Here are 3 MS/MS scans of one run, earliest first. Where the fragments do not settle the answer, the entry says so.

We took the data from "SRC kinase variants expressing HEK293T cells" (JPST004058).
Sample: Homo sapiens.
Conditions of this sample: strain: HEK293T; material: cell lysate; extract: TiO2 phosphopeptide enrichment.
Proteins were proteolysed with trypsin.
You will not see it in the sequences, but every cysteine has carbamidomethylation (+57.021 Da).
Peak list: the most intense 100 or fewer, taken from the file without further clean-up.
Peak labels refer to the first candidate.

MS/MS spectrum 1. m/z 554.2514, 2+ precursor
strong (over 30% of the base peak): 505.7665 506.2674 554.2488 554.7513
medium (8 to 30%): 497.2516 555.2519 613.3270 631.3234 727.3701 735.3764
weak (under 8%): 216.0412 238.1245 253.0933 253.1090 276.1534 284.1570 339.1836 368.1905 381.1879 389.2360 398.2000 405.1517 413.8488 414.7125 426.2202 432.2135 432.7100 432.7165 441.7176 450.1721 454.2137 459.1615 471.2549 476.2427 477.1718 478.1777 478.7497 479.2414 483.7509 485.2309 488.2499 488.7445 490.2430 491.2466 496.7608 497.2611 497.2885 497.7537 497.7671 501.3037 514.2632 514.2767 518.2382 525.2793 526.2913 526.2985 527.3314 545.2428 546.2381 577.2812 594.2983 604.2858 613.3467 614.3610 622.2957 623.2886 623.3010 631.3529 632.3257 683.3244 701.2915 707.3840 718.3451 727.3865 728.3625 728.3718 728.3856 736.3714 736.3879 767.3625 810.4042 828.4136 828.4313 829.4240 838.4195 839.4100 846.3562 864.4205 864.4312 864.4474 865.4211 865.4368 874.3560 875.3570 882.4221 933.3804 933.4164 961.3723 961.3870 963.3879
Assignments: Y(ph) immonium = 216.0412 | y3-18 = 459.1615 | y3 = 477.1718 | y3 isotope = 478.1777 | a4 = 490.2430 | b4 = 518.2382 | prec-18^2 = 545.2428 | prec^2 = 554.2488 | prec^2 isotope = 554.7513 | prec^2 2nd isotope = 555.2519 | b5 = 631.3234 | b5 isotope = 632.3257 | y5-18 = 701.2915 | a6 = 846.3562 | b6 = 874.3560 | b6 isotope = 875.3570 | y7-18 = 933.3804 | b7 = 961.3870
Leading candidate: RTMEIY[Phospho]SK
Posterior probability: 0.90
Intensity explained: 36%
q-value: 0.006
Source protein: Replication factor C subunit 2 (RFC2, P35250)

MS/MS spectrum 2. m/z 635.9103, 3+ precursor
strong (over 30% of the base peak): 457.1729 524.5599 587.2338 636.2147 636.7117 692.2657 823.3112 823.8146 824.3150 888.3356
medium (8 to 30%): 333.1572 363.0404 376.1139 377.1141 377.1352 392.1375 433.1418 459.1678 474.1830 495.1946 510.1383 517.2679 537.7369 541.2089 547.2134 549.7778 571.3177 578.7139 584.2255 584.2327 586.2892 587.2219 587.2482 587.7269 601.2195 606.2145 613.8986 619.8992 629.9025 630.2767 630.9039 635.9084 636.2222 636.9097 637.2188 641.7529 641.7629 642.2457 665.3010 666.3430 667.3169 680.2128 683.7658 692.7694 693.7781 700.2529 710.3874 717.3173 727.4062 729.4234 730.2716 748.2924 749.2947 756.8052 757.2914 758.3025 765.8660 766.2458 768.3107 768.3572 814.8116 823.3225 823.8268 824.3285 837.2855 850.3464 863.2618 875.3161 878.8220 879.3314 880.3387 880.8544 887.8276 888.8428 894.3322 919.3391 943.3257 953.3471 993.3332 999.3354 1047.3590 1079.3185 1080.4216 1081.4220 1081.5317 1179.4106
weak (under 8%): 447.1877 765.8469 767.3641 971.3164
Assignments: y5^2 = 333.1572 | b3 = 376.1139 | y9^2 = 584.2327 | b5-18 = 606.2145 | prec-18^3 = 629.9025 | prec^3 = 635.9084 | y10^2 = 641.7529 | y5 = 665.3010 | y11-17^2 = 683.7658 | y11^2 = 692.2657 | y11^2 isotope = 692.7694 | y12-18^2 = 756.8052 | y12-17^2 = 757.2914 | y13-17^2 = 814.8116 | y13^2 = 823.3225 | y13^2 isotope = 823.8268 | y13^2 2nd isotope = 824.3285 | y14-18^2 = 878.8220 | y14-18^2 isotope = 879.3314 | y14^2 = 887.8276 | prec^2 = 953.3471 | y8 = 1080.4216
Leading candidate: MEDFTDSAY[Phospho]TSHEHR
Posterior probability: 0.99
Intensity explained: 22%
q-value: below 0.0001
Source protein: Alpha-catulin (CTNNAL1, Q9UBT7)

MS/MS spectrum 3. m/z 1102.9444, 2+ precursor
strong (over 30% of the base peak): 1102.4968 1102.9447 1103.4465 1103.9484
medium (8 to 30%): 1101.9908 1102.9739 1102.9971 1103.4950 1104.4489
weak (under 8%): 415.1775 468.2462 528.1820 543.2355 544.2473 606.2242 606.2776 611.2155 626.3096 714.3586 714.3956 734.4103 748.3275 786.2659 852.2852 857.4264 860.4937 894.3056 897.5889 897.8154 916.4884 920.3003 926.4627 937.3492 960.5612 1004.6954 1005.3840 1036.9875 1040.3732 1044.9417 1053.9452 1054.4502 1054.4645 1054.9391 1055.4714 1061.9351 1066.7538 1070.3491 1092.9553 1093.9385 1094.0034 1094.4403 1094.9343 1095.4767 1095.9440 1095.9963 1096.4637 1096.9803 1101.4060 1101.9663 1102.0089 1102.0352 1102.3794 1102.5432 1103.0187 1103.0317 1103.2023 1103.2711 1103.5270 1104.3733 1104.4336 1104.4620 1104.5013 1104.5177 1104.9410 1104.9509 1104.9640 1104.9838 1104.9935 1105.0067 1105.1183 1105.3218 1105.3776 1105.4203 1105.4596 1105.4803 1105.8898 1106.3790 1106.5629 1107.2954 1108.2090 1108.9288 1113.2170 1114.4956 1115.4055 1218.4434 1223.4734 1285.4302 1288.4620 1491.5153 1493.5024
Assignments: y4 = 606.2242 | b6 = 714.3586 | y6 = 920.3003 | b8 = 926.4627 | prec-98^2 = 1053.9452 | prec-98^2 isotope = 1054.4502 | prec-18^2 = 1093.9385 | prec-17^2 = 1094.4403 | prec-17^2 isotope = 1094.9343 | prec^2 = 1102.9447 | y12 = 1491.5153
Leading candidate: KLDVEEPDSANSS[Phospho]FY[Phospho]STR
Posterior probability: 0.20
Alternative assignments: KLDVEEPDSANS[Phospho]SFY[Phospho]STR, 0.15; KLDVEEPDSANSSFY[Phospho]S[Phospho]TR, 0.10; KLDVEEPDS[Phospho]ANSSFY[Phospho]STR, 0.05
Positional isomers that this scan does not fully resolve.